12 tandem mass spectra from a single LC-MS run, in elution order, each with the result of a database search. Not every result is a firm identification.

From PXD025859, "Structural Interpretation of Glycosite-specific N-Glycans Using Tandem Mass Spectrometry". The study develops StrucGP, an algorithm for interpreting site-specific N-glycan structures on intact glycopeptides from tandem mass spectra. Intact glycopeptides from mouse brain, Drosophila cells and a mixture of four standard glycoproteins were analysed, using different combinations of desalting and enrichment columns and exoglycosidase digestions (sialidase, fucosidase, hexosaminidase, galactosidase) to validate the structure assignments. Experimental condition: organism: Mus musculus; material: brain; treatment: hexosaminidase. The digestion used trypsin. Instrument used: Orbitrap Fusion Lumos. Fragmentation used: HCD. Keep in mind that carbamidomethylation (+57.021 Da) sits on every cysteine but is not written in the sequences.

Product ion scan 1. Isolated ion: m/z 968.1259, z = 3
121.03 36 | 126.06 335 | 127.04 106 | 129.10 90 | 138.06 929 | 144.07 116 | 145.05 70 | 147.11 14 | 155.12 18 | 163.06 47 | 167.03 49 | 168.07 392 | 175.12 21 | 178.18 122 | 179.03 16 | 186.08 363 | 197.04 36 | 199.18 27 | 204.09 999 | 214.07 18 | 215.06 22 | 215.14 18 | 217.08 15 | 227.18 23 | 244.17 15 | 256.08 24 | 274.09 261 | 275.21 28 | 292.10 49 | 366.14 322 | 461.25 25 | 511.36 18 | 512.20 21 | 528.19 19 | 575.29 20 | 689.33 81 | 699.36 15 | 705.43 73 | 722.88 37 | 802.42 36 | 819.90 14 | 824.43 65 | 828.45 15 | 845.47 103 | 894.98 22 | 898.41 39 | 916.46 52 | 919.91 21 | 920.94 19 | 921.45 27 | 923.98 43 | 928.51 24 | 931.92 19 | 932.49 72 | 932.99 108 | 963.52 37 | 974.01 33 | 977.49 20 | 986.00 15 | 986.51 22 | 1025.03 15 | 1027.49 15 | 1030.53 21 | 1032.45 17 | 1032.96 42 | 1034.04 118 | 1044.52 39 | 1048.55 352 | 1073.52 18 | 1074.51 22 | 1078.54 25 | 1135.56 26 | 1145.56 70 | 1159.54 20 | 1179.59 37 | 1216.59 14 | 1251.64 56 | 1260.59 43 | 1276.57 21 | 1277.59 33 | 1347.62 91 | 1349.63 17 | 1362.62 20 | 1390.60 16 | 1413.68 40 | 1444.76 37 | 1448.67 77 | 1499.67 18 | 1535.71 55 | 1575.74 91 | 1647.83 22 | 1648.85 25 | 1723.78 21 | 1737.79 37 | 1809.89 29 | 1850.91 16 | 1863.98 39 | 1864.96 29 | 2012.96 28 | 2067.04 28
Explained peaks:
147.11,y1 +K
275.21,y2 +K
705.43,y6
963.52,y8 +EE
1078.54,y9 +D
1179.59,y10 +T
227.18,b2 +II
129.10,y1-H2O
199.18,a2
138.06,ox HexNAc fragment
144.07,ox HexNAc fragment
168.07,ox HexNAc-2H2O
186.08,ox HexNAc-H2O
204.09,ox HexNAc
366.14,ox HexHexNAc
512.20,ox HexHexNAcFuc
528.19,ox Hex2HexNAc
932.49,Y0(2+)
1216.59,Y3(2+)
1863.98,Y0
2067.04,Y1
217.08,SE internal
932.99,Y0(2+) iso1
Proposed peptide: IISENKTDEEPGYIKK, glycosylated (about 1038 Da of glycan, composition uncertain), 90%

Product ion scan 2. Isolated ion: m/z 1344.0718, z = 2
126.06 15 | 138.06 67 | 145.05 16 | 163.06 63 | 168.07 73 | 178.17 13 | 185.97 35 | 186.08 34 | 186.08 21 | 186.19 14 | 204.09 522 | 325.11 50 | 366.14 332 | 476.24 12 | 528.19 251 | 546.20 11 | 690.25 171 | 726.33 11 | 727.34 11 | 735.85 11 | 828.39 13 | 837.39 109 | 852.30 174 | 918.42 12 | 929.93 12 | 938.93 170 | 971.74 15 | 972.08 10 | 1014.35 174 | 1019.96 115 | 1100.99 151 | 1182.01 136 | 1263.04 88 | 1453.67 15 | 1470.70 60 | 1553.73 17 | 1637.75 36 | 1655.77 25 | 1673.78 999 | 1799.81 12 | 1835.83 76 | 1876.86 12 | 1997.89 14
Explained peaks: nothing assigned
Proposed peptide: unassigned

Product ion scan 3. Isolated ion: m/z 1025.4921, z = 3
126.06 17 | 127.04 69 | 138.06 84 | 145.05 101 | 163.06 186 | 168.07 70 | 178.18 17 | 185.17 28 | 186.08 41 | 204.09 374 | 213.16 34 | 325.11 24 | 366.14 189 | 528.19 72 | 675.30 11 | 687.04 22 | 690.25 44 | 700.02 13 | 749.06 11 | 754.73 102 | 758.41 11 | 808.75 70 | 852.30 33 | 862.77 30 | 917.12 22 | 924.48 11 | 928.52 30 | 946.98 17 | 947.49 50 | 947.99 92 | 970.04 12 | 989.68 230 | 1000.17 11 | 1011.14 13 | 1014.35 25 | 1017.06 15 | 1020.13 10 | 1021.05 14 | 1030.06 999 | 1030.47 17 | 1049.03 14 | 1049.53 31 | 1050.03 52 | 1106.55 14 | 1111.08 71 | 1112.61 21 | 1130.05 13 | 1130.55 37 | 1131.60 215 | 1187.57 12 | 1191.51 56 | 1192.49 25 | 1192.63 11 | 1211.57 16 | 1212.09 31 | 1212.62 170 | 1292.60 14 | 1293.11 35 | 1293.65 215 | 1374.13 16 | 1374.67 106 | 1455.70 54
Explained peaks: nothing assigned
Proposed peptide: none found

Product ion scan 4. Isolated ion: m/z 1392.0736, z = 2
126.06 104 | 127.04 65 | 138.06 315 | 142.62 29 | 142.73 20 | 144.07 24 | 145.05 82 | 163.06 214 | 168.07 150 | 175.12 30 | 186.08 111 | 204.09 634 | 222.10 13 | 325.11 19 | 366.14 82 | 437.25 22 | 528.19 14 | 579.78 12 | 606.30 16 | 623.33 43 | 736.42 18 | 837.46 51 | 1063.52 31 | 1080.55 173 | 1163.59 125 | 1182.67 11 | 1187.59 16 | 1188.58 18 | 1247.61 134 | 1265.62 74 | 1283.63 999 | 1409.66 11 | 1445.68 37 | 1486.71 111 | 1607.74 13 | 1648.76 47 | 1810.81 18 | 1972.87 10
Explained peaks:
175.12,y1 +R
437.25,y3 +YV
623.33,y4 +W
736.42,y5 +I
837.46,y6 +T
606.30,y4-NH3
138.06,ox HexNAc fragment
144.07,ox HexNAc fragment
168.07,ox HexNAc-2H2O
186.08,ox HexNAc-H2O
204.09,ox HexNAc
366.14,ox HexHexNAc
528.19,ox Hex2HexNAc
1080.55,Y0
1283.63,Y1
1486.71,Y2
1648.76,Y3
1810.81,Y4
1972.87,Y5
Proposed peptide: N[Glycan:HexNAc2Hex8]ETIWYVR, 90%
Formula: C114H179N15O64
Calculated mass: 2782.1213 Da
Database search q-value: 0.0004

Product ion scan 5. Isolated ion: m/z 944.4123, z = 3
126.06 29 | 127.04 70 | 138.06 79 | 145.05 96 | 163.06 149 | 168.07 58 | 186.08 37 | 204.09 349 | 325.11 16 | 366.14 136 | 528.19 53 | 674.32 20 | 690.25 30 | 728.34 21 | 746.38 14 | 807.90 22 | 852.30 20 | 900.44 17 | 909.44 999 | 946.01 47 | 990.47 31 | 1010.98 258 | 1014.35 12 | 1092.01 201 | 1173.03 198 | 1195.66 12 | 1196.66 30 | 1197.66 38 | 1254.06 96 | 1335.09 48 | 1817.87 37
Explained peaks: nothing assigned
Proposed peptide: unidentified

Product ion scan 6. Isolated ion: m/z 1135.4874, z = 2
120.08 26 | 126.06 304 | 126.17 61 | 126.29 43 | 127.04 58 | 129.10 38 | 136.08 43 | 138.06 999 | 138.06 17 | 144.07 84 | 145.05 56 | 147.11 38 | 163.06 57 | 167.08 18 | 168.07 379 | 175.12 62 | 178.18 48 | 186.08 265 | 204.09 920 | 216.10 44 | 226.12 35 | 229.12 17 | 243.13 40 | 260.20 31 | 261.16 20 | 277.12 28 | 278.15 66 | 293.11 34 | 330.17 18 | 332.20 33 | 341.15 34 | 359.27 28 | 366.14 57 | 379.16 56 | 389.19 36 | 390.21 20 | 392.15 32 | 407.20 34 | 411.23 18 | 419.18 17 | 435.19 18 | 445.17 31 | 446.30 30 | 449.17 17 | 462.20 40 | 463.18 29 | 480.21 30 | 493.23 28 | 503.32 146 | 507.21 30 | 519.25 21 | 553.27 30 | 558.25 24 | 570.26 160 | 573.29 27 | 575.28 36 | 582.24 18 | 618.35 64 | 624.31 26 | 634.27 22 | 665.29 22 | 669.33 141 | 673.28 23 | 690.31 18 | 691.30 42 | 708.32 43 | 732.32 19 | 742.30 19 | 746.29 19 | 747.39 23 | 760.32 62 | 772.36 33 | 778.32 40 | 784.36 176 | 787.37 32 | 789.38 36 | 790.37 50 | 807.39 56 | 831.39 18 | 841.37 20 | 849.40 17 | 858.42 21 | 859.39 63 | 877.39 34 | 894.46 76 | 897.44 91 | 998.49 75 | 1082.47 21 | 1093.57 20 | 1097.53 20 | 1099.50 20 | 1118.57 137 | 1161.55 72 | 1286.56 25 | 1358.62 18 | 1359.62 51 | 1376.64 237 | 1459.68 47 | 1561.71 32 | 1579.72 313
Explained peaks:
147.11,y1 +K
278.15,y2 +M
407.20,y3 +E
570.26,y4 +Y
669.33,y5 +V
784.36,y6 +D
897.44,y7 +I
998.49,y8 +T
1161.55,y9 +Y
216.10,b2 +TN
379.16,b3 +Y
480.21,b4 +T
708.32,b6 +ID
807.39,b7 +V
1099.50,b9 +YE
129.10,y1-H2O
389.19,y3-H2O
462.20,b4-H2O
463.18,b4-NH3
575.28,b5-H2O
690.31,b6-H2O
691.30,b6-NH3
789.38,b7-H2O
790.37,b7-NH3
1082.47,b9-NH3
138.06,ox HexNAc fragment
144.07,ox HexNAc fragment
168.07,ox HexNAc-2H2O
186.08,ox HexNAc-H2O
204.09,ox HexNAc
366.14,ox HexHexNAc
1376.64,Y0
1579.72,Y1
229.12,ID internal
293.11,YE internal
330.17,TID internal
493.23,YTID internal
507.21,DVYE internal
136.08,imm(Y)
Proposed peptide: TN[Glycan:HexNAc2Hex3]YTIDVYEMK selected as M+1, 90%
Formula: C95H149N15O46S
Calculated mass: 2267.9502 Da
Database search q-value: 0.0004

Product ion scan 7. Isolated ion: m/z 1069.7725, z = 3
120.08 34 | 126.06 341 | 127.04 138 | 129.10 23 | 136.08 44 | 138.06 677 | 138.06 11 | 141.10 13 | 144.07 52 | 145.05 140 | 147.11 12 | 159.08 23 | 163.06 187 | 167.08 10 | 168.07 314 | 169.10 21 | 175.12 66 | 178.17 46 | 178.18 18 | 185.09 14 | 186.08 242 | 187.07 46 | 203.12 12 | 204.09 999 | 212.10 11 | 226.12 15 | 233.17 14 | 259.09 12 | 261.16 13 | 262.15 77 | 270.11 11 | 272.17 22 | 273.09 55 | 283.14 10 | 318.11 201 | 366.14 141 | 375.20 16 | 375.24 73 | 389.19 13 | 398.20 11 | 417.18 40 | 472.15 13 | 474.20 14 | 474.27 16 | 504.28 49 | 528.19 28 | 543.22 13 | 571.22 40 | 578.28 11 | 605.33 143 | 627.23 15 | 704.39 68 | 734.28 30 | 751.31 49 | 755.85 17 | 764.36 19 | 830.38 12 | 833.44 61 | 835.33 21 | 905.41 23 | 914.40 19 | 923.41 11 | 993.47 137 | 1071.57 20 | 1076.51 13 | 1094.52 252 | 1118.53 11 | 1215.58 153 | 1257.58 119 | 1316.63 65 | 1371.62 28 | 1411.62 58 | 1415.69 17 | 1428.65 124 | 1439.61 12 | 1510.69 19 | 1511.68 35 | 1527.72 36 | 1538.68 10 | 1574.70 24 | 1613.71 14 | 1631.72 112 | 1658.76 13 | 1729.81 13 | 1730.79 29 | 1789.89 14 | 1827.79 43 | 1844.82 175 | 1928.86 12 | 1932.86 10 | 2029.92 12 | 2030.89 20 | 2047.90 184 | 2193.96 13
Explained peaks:
175.12,y1 +R
262.15,y2 +S
375.24,y3 +L
504.28,y4 +E
605.33,y5 +T
704.39,y6 +V
833.44,y7 +E
993.47,y8 +C
1094.52,y9 +T
1257.58,y10 +Y
1371.62,y11 +N
1428.65,y12 +G
1527.72,y13 +V
764.36,y13(2+)
1658.76,y14 +M
1729.81,y15 +A
187.07,b2 +DA
318.11,b3 +M
417.18,b4 +V
474.20,b5 +G
751.31,b7 +NY
1076.51,y9-H2O
1411.62,y12-NH3
1510.69,y13-NH3
755.85,y13-NH3(2+)
571.22,b6-NH3
734.28,b7-NH3
835.33,b8-NH3
159.08,a2
389.19,a4
138.06,ox HexNAc fragment
144.07,ox HexNAc fragment
168.07,ox HexNAc-2H2O
186.08,ox HexNAc-H2O
204.09,ox HexNAc
366.14,ox HexHexNAc
528.19,ox Hex2HexNAc
1844.82,Y0
2047.90,Y1
2193.96,Y1+Fuc
136.08,imm(Y)
Proposed peptide: DAMVGN[Glycan:HexNAc2Hex5Fuc1]YTCEVTELSR, 90%
Formula: C127H207N23O68S2
Calculated mass: 3206.2888 Da
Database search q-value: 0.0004
Protein's organism: Mus musculus

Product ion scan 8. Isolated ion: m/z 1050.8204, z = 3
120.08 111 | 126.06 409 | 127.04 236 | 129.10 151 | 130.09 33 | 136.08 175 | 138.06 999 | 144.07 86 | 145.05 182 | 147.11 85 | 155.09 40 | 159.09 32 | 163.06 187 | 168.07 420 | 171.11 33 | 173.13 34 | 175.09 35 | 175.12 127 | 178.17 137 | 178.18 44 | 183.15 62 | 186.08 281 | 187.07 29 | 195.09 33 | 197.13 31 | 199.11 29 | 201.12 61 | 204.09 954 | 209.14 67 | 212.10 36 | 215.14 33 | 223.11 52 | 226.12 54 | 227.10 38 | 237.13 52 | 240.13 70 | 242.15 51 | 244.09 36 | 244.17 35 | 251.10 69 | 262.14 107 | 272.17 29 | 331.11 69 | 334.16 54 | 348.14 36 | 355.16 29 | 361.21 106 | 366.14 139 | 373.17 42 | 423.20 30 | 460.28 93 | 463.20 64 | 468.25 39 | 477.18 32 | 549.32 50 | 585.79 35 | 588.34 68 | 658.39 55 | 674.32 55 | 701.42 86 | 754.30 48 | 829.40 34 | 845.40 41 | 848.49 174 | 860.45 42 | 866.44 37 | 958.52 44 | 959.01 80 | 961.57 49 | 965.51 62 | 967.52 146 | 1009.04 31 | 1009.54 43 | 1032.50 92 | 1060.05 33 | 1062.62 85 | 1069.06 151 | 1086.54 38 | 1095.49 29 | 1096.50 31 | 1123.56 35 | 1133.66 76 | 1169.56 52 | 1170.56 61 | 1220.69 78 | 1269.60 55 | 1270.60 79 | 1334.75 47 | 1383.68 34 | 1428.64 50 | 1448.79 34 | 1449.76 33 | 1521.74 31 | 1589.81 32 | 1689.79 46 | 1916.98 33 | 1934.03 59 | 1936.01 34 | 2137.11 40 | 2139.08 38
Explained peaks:
147.11,y1 +K
262.14,y2 +D
361.21,y3 +V
460.28,y4 +V
588.34,y5 +Q
701.42,y6 +L
848.49,y7 +F
961.57,y8 +I
1062.62,y9 +T
1133.66,y10 +A
1220.69,y11 +S
1448.79,y13 +NN
373.17,b3 +EKD
1086.54,b10
129.10,y1-H2O
130.09,y1-NH3
240.13,b2-H2O
355.16,b3-H2O
468.25,b4-H2O
138.06,ox HexNAc fragment
144.07,ox HexNAc fragment
168.07,ox HexNAc-2H2O
186.08,ox HexNAc-H2O
204.09,ox HexNAc
366.14,ox HexHexNAc
967.52,Y0(2+)
1069.06,Y1(2+)
1934.03,Y0
2137.11,Y1
197.13,TI-H2O internal
215.14,TI internal
242.15,LQ internal
120.08,imm(F)
Proposed peptide: EKDLN[Glycan:HexNAc2Hex5]NSATIFLQVVDK, 90%
Formula: C131H216N24O64
Calculated mass: 3149.4385 Da
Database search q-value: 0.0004
Protein's organism: Mus musculus

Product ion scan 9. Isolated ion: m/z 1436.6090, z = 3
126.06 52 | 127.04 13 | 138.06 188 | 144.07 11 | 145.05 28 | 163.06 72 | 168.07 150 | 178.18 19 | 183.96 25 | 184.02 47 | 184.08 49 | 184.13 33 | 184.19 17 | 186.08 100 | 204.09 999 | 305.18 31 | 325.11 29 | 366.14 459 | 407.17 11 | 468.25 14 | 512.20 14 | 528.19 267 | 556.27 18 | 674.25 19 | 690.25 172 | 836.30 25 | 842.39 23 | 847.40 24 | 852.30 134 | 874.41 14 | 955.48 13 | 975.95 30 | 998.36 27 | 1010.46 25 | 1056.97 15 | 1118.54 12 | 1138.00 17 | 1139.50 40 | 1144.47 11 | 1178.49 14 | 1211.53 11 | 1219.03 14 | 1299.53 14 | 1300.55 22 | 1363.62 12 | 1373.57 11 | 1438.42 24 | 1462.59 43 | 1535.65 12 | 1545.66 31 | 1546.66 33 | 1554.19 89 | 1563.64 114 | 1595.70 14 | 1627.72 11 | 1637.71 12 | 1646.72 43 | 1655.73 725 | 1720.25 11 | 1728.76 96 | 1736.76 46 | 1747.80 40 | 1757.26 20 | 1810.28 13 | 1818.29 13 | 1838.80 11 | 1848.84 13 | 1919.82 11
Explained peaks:
305.18,y3 +SAK
468.25,y4 +Y
556.27,b5
847.40,b8 +SGF
1010.46,b9 +Y
1139.50,b10 +E
1299.53,b11 +C
1462.59,b12 +Y
1563.64,b13 +T
1535.65,a13
138.06,ox HexNAc fragment
144.07,ox HexNAc fragment
168.07,ox HexNAc-2H2O
186.08,ox HexNAc-H2O
204.09,ox HexNAc
366.14,ox HexHexNAc
512.20,ox HexHexNAcFuc
528.19,ox Hex2HexNAc
1554.19,Y0(2+)
1655.73,Y1(2+)
1728.76,Y1+Fuc(2+)
1757.26,Y2(2+)
1300.55,b11 iso1
Proposed peptide: LQAQDSGFYECYTPSTDTQYLGN[Glycan:HexNAc2Hex4Fuc1]YSAK, 90%
Formula: C182H271N35O83S
Calculated mass: 4306.7782 Da
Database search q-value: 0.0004
Protein's organism: Mus musculus

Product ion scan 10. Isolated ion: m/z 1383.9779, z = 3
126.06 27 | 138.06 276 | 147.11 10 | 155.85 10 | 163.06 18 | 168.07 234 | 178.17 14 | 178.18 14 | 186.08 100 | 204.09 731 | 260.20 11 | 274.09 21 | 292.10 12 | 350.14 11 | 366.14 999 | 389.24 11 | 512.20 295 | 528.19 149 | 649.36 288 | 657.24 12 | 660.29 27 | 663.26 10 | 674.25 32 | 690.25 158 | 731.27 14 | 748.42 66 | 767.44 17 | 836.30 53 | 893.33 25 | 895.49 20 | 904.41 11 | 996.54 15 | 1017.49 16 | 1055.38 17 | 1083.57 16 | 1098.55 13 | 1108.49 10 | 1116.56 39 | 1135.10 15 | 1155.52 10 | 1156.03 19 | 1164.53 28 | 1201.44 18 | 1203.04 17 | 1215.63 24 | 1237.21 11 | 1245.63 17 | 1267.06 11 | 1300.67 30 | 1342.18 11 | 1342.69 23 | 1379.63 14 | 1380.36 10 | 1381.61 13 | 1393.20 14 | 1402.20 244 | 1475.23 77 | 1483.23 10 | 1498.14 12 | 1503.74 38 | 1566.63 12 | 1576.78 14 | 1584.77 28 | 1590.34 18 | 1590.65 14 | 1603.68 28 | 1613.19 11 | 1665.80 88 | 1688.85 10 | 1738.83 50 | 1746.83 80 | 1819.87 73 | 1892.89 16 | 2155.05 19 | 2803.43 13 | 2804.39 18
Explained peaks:
147.11,y1 +K
260.20,y2 +I
389.24,y3 +E
649.36,y5 +PY
748.42,y6 +V
895.49,y7 +F
996.54,y8 +T
1083.57,y9 +S
660.29,b6
904.41,b8 +PF
1017.49,b9 +L
1116.56,b10 +V
1215.63,b11 +V
1098.55,b10-H2O
138.06,ox HexNAc fragment
168.07,ox HexNAc-2H2O
186.08,ox HexNAc-H2O
204.09,ox HexNAc
366.14,ox HexHexNAc
512.20,ox HexHexNAcFuc
528.19,ox Hex2HexNAc
1300.67,Y0(2+)
1402.20,Y1(2+)
1475.23,Y1+Fuc(2+)
1503.74,Y2(2+)
1576.78,Y2+Fuc(2+)
1584.77,Y3(2+)
1665.80,Y4(2+)
1746.83,Y5(2+)
Proposed peptide: EQTVSDPFLVVSNTSTFVPYEIK with an N-glycan of about 1550 Da, composition not settled, 90%

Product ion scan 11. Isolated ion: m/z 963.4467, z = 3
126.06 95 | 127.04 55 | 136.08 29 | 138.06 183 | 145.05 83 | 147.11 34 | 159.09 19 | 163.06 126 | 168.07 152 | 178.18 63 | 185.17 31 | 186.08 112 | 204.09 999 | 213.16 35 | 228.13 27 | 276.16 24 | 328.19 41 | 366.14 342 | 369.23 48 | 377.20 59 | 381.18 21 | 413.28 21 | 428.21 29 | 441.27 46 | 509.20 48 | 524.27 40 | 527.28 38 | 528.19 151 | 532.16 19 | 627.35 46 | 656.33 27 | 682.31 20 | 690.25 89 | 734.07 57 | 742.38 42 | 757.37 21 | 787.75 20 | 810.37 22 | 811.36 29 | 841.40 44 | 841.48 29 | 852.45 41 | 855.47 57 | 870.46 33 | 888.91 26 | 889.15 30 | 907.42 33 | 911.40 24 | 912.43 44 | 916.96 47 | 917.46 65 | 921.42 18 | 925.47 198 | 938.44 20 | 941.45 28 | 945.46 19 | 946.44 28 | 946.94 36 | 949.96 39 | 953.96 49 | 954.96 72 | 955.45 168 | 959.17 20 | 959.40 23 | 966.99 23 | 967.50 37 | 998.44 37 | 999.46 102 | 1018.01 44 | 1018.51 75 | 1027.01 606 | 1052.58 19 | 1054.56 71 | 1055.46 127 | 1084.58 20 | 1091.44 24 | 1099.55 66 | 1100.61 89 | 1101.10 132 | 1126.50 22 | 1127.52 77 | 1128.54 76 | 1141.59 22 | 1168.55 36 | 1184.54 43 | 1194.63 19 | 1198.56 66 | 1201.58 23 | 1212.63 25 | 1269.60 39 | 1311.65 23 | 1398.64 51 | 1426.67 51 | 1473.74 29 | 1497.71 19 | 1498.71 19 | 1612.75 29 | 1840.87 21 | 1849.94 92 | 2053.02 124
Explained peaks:
147.11,y1 +K
276.16,y2 +E
377.20,y3 +T
524.27,y4 +F
213.16,b2 +VI
328.19,b3 +D
441.27,b4 +L
627.35,b5 +W
742.38,b6 +D
855.47,b7 +L
1054.56,b9 +AQ
1141.59,b10 +S
1212.63,b11 +A
1473.74,b13 +NF
907.42,y8-NH3
185.17,a2
413.28,a4
138.06,ox HexNAc fragment
168.07,ox HexNAc-2H2O
186.08,ox HexNAc-H2O
204.09,ox HexNAc
366.14,ox HexHexNAc
528.19,ox Hex2HexNAc
925.47,Y0(2+)
1027.01,Y1(2+)
1201.58,Y2+Fuc(2+)
1849.94,Y0
2053.02,Y1
428.21,DLAQ internal
159.09,imm(W)
Proposed peptide: VIDLWDLAQSAN[Glycan:HexNAc2Hex3Fuc1]FTEK, 90%
Formula: C124H194N22O56
Calculated mass: 2887.3009 Da
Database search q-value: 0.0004
Protein's organism: Mus musculus

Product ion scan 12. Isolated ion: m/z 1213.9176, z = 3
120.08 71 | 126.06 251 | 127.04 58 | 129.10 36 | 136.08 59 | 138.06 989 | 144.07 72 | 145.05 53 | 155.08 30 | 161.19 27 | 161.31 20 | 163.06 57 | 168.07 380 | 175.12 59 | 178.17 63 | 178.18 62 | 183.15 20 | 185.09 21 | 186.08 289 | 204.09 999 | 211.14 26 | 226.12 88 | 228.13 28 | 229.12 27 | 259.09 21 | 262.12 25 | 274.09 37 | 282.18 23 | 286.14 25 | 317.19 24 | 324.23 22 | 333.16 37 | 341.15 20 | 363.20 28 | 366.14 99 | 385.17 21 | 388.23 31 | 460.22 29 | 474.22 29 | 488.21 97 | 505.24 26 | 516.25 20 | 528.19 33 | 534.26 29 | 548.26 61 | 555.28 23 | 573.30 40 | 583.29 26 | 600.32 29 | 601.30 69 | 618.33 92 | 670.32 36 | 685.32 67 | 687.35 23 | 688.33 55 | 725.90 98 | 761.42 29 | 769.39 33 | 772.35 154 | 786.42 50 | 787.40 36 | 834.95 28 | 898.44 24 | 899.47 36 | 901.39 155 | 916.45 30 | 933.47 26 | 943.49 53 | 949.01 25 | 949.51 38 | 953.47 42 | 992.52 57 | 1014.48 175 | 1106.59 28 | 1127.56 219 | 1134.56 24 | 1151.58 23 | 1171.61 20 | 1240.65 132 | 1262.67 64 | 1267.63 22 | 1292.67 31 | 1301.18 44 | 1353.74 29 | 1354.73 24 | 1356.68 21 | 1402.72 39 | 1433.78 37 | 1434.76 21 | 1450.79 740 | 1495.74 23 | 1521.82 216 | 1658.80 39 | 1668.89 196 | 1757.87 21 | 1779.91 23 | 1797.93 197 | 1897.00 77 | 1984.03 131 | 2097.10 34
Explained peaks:
175.12,y1 +R
317.19,y3 +AA
388.23,y4 +A
548.26,y5 +C
685.32,y6 +H
772.35,y7 +S
901.39,y8 +E
1014.48,y9 +L
1127.56,y10 +L
1240.65,y11 +I
1353.74,y12 +I
1450.79,y13 +P
725.90,y13(2+)
1521.82,y14 +A
761.42,y14(2+)
1668.89,y15 +F
834.95,y15(2+)
1797.93,y16 +E
899.47,y16(2+)
1897.00,y17 +V
949.01,y17(2+)
1984.03,y18 +S
992.52,y18(2+)
2097.10,y19 +L
505.24,b5
618.33,b6 +L
933.47,b9 +SVE
1151.58,b11 +FA
555.28,y10-H2O(2+)
1779.91,y16-H2O
155.08,b2-H2O
226.12,b3-H2O
488.21,b5-NH3
600.32,b6-H2O
601.30,b6-NH3
687.35,b7-H2O
688.33,b7-NH3
786.42,b8-H2O
787.40,b8-NH3
916.45,b9-NH3
138.06,ox HexNAc fragment
144.07,ox HexNAc fragment
168.07,ox HexNAc-2H2O
186.08,ox HexNAc-H2O
204.09,ox HexNAc
366.14,ox HexHexNAc
528.19,ox Hex2HexNAc
1301.18,Y0(2+)
1402.72,Y1(2+)
183.15,PI-CO internal
211.14,PI internal
228.13,NL internal
229.12,VE internal
262.12,FN internal
282.18,API internal
324.23,PII internal
333.16,AFN internal
120.08,imm(F)
949.51,y17(2+) iso1
Proposed peptide: ATAFNLSVEFAPIILLESHCAAAR, glycosylated (about 1038 Da of glycan, composition uncertain), 90%